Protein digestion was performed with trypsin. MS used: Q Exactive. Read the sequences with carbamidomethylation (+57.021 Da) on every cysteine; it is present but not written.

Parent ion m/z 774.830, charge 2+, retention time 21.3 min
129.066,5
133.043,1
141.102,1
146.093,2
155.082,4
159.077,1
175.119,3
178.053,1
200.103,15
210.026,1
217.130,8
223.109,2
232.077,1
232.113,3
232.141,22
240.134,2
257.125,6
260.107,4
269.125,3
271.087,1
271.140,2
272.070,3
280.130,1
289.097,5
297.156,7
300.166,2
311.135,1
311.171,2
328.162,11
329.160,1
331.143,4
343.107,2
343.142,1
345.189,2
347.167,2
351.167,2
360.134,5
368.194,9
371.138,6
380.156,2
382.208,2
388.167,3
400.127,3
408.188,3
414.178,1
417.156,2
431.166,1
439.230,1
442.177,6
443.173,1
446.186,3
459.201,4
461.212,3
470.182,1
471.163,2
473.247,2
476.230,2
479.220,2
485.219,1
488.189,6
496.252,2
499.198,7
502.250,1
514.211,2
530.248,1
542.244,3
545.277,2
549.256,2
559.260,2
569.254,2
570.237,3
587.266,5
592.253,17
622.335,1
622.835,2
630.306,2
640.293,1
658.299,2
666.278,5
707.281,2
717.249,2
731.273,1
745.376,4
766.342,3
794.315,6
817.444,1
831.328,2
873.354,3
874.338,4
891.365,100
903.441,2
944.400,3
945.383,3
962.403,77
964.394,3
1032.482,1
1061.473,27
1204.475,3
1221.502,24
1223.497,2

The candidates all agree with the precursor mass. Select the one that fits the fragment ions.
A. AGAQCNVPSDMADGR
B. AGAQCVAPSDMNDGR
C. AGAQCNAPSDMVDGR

AGAQCVAPSDMNDGR, choice B.

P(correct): 0.99
Explained peaks:
175.119  y1 +R
232.141  y2 +G
347.167  y3 +D
461.212  y4 +N
592.253  y5 +M
707.281  y6 +D
794.315  y7 +S
891.365  y8 +P
446.186  y8^2
962.403  y9 +A
1061.473  y10 +V
1221.502  y11 +C
129.066  b2 +AG
200.103  b3 +A
328.162  b4 +Q
488.189  b5 +C
587.266  b6 +V
658.299  b7 +A
329.160  y3-18
873.354  y8-18
874.338  y8-17
944.400  y9-18
945.383  y9-17
1204.475  y11-17
666.278  y12-18^2
311.135  b4-17
470.182  b5-18
471.163  b5-17
569.254  b6-18
570.237  b6-17
640.293  b7-18
300.166  a4
630.306  a7
232.113  internal CV-28
257.125  internal GAQ
260.107  internal CV
289.097  internal QC
331.143  internal CVA
360.134  internal AQC
388.167  internal QCV
417.156  internal GAQC
459.201  internal AQCV
133.043  Imm-C(cam)